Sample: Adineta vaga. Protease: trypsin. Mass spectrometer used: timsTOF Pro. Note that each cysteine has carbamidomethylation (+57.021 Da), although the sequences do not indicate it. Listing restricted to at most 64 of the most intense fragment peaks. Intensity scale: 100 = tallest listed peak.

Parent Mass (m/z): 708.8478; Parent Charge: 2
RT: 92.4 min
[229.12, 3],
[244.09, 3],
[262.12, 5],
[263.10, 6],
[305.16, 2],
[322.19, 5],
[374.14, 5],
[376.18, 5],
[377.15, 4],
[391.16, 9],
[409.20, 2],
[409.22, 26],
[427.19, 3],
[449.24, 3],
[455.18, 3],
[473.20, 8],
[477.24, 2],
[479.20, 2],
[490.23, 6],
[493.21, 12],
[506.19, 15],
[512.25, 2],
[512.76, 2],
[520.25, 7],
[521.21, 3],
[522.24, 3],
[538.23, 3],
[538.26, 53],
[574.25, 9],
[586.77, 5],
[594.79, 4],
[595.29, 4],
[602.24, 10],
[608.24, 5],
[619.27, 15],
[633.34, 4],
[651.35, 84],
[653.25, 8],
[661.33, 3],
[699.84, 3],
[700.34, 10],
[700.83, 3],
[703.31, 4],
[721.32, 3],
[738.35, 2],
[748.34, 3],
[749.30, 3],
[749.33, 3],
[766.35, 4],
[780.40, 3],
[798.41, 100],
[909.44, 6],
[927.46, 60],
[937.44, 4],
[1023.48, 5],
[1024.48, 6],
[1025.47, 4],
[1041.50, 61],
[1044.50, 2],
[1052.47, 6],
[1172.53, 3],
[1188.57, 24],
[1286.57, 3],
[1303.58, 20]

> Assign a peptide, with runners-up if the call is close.
1. IDFNEFLESFR	0.99

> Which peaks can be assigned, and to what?
229.12 b2, 244.09 internal NE, 262.12 internal FN, 263.10 internal DF, 305.16 y2-NH3, 322.19 y2, 376.18 b3, 377.15 internal DFN, 391.16 internal FNE, 409.22 y3, 473.20 b4-NH3, 477.24 internal FLES, 490.23 b4, 506.19 internal DFNE, 512.25 y8-H2O(2+), 520.25 y4-H2O, 538.23 internal FNEF, 538.26 y4, 594.79 y9(2+), 595.29 y9(2+) iso1, 602.24 b5-NH3, 619.27 b5, 633.34 y5-H2O, 651.35 y5, 699.84 prec-H2O(2+), 700.34 prec-NH3(2+), 738.35 a6, 748.34 b6-H2O, 766.35 b6, 780.40 y6-H2O, 798.41 y6, 909.44 y7-H2O, 927.46 y7, 1023.48 y8-H2O, 1024.48 y8-NH3, 1041.50 y8, 1188.57 y9, 1286.57 y10-NH3, 1303.58 y10